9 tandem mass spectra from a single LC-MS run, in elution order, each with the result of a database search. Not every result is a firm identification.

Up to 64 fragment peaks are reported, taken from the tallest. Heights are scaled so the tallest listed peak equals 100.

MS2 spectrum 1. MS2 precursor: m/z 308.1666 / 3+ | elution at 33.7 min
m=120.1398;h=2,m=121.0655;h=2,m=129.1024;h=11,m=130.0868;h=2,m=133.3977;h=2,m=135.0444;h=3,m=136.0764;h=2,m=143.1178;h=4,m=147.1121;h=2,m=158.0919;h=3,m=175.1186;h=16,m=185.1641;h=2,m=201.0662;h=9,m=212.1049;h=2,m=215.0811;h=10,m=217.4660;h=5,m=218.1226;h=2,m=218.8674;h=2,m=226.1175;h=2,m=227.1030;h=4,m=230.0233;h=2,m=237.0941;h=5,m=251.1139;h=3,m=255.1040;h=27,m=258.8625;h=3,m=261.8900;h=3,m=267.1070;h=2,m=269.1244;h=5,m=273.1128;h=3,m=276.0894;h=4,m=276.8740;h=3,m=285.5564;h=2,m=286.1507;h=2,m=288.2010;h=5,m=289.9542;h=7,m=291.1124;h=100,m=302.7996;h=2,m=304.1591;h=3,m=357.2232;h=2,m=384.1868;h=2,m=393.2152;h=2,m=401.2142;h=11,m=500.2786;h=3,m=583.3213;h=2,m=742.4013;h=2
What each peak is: [(175.1186, "y1 +R"), (304.1591, "y2 +E"), (401.2142, "y3 +P"), (500.2786, "y4 +V"), (393.2152, "y6++ +ER"), (267.1070, "b2 +HE"), (212.1049, "b3++ +R"), (158.0919, "y1-NH3"), (286.1507, "y2-H2O"), (384.1868, "y3-NH3")]
Rank 1: HERVPER (prob. 99%)
Residues the ladder does not order: none

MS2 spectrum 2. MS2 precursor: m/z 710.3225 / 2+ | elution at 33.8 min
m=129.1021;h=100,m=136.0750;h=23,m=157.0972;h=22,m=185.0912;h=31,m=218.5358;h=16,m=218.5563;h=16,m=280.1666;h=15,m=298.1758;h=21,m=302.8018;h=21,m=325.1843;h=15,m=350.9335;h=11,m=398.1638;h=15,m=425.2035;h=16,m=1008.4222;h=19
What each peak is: [(425.2035, "y3 +KDY"), (1008.4222, "y9"), (185.0912, "b2 +SP"), (298.1758, "b3 +L"), (280.1666, "b3-H2O"), (157.0972, "a2"), (325.1843, "PLN internal"), (398.1638, "NPDA internal"), (136.0750, "immonium Y")]
Rank 1: SPLNPDADGQKDY (prob. 85%); alternatively anything else (prob. 15%)
Protein: RNA polymerase Rpb1 C-terminal repeat domain protein (NFIA_056670, A1DNE7); Position in protein: 29-41; Residues the ladder does not order: S1-P2, P5-Q10, K11-Y13

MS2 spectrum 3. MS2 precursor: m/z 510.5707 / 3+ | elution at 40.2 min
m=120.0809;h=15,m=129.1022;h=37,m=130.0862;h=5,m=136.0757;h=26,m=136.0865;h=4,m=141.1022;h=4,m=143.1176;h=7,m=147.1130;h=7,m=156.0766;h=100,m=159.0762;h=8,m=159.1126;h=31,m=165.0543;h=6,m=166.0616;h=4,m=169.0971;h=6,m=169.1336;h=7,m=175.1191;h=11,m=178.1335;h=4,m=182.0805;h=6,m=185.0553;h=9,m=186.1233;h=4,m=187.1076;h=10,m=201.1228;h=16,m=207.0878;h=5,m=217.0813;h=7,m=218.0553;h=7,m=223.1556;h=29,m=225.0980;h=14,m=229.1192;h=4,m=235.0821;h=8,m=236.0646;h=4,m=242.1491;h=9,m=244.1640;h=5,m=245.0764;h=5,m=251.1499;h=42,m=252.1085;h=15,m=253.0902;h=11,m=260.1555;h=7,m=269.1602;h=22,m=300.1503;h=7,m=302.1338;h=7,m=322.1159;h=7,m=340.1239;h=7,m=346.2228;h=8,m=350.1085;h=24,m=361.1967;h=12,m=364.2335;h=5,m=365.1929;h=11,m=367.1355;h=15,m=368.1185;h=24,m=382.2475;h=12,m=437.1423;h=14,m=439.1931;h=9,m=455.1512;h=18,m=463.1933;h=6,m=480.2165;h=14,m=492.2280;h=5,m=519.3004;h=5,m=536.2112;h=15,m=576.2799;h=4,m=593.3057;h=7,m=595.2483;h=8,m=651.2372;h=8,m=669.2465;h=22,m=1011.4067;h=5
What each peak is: [(156.0766, "y1 +H"), (269.1602, "y2 +I"), (382.2475, "y3 +I"), (519.3004, "y4 +H"), (260.1555, "y4++"), (368.1185, "b3 +DDH"), (455.1512, "b4 +S"), (669.2465, "b6 +VD"), (1011.4067, "b9 +VEN"), (251.1499, "y2-H2O"), (364.2335, "y3-H2O"), (350.1085, "b3-H2O"), (437.1423, "b4-H2O"), (536.2112, "b5-H2O"), (651.2372, "b6-H2O"), (340.1239, "a3"), (302.1338, "SVD internal"), (365.1929, "NHI internal"), (439.1931, "DHSV internal"), (480.2165, "VENH internal")]
Rank 1: DDHSVDVENHIIH (prob. 99%)
Protein: GPI anchored protein, putative (NFIA_106410, A1CX01); Position in protein: 314-326; Residues the ladder does not order: D1-H3, V5-D6, V7-N9

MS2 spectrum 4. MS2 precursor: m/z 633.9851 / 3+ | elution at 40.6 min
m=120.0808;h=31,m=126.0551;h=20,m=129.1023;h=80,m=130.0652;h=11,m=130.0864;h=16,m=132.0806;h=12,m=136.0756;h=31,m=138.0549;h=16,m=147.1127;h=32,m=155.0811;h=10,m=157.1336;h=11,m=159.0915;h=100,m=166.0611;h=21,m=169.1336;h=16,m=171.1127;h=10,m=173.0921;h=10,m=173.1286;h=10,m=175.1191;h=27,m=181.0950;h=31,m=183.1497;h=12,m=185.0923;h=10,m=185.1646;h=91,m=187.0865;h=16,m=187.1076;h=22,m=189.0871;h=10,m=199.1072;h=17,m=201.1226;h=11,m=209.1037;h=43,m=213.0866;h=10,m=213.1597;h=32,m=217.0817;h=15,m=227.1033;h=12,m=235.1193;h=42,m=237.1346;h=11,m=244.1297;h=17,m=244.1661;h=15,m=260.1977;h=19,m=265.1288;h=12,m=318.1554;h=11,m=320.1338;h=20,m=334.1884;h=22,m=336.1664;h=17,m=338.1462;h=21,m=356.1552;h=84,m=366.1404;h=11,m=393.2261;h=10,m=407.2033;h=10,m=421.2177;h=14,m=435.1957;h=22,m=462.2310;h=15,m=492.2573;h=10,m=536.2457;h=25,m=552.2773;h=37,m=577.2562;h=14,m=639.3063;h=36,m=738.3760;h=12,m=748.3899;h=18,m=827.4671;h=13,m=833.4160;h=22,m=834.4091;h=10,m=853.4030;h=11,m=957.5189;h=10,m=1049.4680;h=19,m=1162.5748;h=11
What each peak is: [(356.1552, "y3 +HAE"), (552.2773, "y5 +PV"), (639.3063, "y6 +S"), (738.3760, "y7 +V"), (853.4030, "y8 +D"), (213.1597, "b2 +LV"), (748.3899, "b7"), (1162.5748, "b11"), (338.1462, "y3-H2O"), (185.1646, "a2"), (318.1554, "TPH-H2O internal"), (334.1884, "PVH internal"), (336.1664, "TPH internal"), (407.2033, "TPHA internal"), (421.2177, "SPVH internal"), (435.1957, "PHAE internal")]
Rank 1: LVTPHAEPTTDVSPVHAE (prob. 90%)
Residues the ladder does not order: L1-V2, T3-E7, P8-T10, P14-V15, H16-E18

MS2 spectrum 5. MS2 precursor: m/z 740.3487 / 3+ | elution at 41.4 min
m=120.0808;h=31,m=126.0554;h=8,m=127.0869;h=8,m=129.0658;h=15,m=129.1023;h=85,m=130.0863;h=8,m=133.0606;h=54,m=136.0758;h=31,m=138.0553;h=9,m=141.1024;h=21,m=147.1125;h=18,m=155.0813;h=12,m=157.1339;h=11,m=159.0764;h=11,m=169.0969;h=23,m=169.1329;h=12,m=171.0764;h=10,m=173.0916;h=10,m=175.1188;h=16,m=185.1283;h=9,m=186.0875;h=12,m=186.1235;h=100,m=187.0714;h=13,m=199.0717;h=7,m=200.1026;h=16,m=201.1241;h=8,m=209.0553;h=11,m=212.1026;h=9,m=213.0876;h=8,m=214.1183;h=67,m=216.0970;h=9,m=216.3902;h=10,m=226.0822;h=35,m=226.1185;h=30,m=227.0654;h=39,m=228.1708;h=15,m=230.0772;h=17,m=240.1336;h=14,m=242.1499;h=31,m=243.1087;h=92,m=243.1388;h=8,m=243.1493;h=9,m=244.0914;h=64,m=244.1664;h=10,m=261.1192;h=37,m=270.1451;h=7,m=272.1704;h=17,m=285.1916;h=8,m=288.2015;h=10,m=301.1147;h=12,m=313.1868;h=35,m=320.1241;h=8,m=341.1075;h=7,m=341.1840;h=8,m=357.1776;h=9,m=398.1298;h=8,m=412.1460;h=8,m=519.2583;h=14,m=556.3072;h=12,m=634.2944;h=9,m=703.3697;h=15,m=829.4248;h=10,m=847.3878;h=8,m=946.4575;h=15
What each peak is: [(133.0606, "y1 +N"), (261.1192, "y2 +Q"), (214.1183, "b2 +NV"), (313.1868, "b3 +V"), (556.3072, "b5 +KD"), (703.3697, "b6 +F"), (946.4575, "b9 +GAD"), (243.1087, "y2-H2O"), (244.0914, "y2-NH3"), (357.1776, "y3-NH3"), (270.1451, "b5-NH3++"), (186.1235, "a2"), (285.1916, "a3"), (200.1026, "AAG internal"), (242.1499, "GAI internal"), (301.1147, "ADN internal"), (320.1241, "DFG internal"), (120.0808, "immonium F")]
Rank 1: NVVKDFGADNTGQNDAAGAIQN (prob. 90%)
Residues the ladder does not order: N1-V2, K4-D5, G7-D9, N10-I20

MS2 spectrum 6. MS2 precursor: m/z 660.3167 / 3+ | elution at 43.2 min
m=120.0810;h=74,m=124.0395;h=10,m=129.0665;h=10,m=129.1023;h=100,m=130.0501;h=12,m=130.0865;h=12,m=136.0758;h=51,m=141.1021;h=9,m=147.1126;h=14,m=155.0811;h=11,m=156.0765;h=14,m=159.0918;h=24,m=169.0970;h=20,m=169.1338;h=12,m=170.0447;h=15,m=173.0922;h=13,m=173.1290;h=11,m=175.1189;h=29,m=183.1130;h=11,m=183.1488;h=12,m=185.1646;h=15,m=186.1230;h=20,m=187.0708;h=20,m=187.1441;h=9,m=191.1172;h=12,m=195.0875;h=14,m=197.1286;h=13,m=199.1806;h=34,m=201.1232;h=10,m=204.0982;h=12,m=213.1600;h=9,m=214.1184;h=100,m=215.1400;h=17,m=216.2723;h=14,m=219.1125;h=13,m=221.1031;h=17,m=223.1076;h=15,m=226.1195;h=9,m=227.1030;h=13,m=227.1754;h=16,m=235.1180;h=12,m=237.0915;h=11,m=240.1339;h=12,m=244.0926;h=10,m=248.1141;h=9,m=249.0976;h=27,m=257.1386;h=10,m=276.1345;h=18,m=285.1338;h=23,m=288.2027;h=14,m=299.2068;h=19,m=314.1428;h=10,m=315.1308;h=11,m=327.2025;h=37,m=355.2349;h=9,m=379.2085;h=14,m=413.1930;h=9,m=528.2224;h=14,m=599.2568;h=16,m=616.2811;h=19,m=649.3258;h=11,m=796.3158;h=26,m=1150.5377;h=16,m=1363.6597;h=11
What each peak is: [(204.0982, "y2 +NA"), (616.2811, "y5 +HFQ"), (214.1184, "b3 +GGV"), (327.2025, "b4 +L"), (1150.5377, "b12"), (1363.6597, "b14 +NV"), (187.0708, "y2-NH3"), (314.1428, "y3-H2O"), (315.1308, "y3-NH3"), (599.2568, "y5-NH3"), (186.1230, "a3"), (299.2068, "a4"), (355.2349, "LIQ internal"), (379.2085, "IQH internal"), (413.1930, "HFQ internal"), (120.0810, "immonium F")]
Rank 1: GGVLIQHGTGDDNVHFQNA (prob. 85%); alternatively anything else (prob. 15%)
Residues the ladder does not order: G1-V3, I5-D12, N13-V14, H15-Q17, N18-A19

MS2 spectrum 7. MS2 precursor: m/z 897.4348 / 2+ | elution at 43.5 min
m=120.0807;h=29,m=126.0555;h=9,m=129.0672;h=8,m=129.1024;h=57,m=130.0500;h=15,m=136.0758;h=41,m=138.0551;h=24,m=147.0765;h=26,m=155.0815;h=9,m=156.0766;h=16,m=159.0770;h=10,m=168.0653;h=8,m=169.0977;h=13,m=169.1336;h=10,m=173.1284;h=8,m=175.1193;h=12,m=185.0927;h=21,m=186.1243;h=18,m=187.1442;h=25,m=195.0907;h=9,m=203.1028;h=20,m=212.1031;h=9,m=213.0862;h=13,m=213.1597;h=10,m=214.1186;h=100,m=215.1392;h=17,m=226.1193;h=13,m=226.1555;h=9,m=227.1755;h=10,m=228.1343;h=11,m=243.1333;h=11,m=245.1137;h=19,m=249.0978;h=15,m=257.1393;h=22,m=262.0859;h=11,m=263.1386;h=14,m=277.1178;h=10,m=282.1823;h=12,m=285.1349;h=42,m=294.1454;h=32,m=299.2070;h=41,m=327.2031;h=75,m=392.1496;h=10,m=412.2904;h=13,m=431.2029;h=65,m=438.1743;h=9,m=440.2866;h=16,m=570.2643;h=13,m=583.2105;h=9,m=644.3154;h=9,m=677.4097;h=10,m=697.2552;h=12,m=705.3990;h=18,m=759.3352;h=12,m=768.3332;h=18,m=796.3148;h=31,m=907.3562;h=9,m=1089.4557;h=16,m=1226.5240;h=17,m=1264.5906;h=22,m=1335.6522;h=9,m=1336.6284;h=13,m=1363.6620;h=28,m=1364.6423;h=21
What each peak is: [(147.0765, "y1 +Q"), (294.1454, "y2 +F"), (431.2029, "y3 +H"), (644.3154, "y5 +NV"), (759.3352, "y6 +D"), (1089.4557, "y10"), (1226.5240, "y11 +H"), (214.1186, "b3 +GGV"), (327.2031, "b4 +L"), (440.2866, "b5 +I"), (705.3990, "b7 +QH"), (1264.5906, "b13"), (1363.6620, "b14 +V"), (129.0672, "y1-H2O"), (130.0500, "y1-NH3"), (277.1178, "y2-NH3"), (186.1243, "a3"), (299.2070, "a4"), (412.2904, "a5"), (677.4097, "a7"), (159.0770, "GT internal"), (213.1597, "VL internal"), (227.1755, "LI internal"), (257.1393, "HF-CO internal"), (285.1349, "HF internal"), (120.0807, "immonium F")]
Rank 1: GGVLIQHGTGDDNVHFQ (prob. 99%)
Residues the ladder does not order: G1-V3, G8-D11

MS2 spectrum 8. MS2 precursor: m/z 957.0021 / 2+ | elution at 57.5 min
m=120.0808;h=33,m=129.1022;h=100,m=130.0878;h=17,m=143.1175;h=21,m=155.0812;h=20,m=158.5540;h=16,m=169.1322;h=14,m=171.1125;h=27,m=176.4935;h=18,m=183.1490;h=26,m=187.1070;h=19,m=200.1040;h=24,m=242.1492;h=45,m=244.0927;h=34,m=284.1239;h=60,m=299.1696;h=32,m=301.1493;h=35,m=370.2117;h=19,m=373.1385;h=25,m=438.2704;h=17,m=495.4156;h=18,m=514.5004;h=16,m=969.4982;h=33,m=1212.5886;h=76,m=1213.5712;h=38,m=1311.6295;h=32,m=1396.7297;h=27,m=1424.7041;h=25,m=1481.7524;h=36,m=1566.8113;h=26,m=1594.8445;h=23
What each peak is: [(244.0927, "b2 +NE"), (373.1385, "b3 +E"), (969.4982, "b8"), (1212.5886, "b10 +QD"), (1311.6295, "b11 +V"), (1481.7524, "b13 +LG"), (1594.8445, "b14 +L"), (301.1493, "y3-H2O"), (299.1696, "GLQ internal")]
Rank 1: NEELIRVDQDVLGLQAT (prob. 90%)
Protein: Probable alpha-galactosidase A (aglA, Q4WVZ3); Position in protein: 308-324; Residues the ladder does not order: N1-E2, L4-D8, Q9-D10, L12-G13, Q15-T17

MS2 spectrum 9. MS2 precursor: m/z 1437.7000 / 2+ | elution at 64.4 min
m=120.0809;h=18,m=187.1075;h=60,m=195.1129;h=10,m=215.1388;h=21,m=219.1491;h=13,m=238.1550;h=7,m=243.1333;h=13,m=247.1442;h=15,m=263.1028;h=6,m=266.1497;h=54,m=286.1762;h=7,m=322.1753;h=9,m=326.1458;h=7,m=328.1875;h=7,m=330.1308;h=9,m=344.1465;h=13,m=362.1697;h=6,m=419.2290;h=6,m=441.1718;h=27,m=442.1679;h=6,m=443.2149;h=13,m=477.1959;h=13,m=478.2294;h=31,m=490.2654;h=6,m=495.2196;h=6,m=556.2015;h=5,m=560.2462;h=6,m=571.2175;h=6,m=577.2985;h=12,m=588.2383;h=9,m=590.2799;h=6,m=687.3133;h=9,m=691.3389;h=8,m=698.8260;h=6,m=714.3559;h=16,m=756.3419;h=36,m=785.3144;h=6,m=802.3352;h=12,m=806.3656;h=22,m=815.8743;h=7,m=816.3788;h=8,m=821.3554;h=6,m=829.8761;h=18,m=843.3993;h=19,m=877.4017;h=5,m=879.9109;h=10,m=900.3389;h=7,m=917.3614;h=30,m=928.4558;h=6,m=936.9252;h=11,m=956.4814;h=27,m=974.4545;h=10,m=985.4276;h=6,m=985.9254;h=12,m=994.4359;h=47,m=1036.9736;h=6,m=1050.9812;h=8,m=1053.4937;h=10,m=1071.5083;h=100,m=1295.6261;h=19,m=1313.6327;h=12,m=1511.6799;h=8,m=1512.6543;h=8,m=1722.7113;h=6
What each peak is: [(187.1075, "y2 +PA"), (286.1762, "y3 +V"), (243.1333, "b2 +EL"), (956.4814, "b9"), (1313.6327, "b12 +ELD"), (877.4017, "b16++"), (322.1753, "b3-H2O"), (419.2290, "b4-H2O"), (490.2654, "b5-H2O"), (1295.6261, "b12-H2O"), (215.1388, "a2"), (266.1497, "PPA internal"), (326.1458, "PNN internal"), (328.1875, "DLV internal"), (330.1308, "VDD internal"), (344.1465, "DDL internal"), (362.1697, "DFV internal"), (441.1718, "DPNN internal"), (443.2149, "VDDL internal"), (477.1959, "DFVD internal"), (478.2294, "PPAPD internal"), (495.2196, "HELD internal"), (577.2985, "PPAPDV internal"), (588.2383, "PNNDF internal"), (691.3389, "PDVHEL internal"), (120.0809, "immonium F")]
Rank 1: ELPPAPDVHELDPNNDFVDDLVFVPA (prob. 60%); alternatively anything else (prob. 40%)

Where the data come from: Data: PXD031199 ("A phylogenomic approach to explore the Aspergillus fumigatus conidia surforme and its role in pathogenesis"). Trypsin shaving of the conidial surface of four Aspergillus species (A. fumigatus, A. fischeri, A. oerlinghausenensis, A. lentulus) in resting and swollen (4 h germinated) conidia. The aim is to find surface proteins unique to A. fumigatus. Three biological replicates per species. Sample conditions: material: conidial surface peptides (trypsin shaving); medium: potato dextrose agar. Proteolysis: trypsin. Spectra from Q Exactive HF.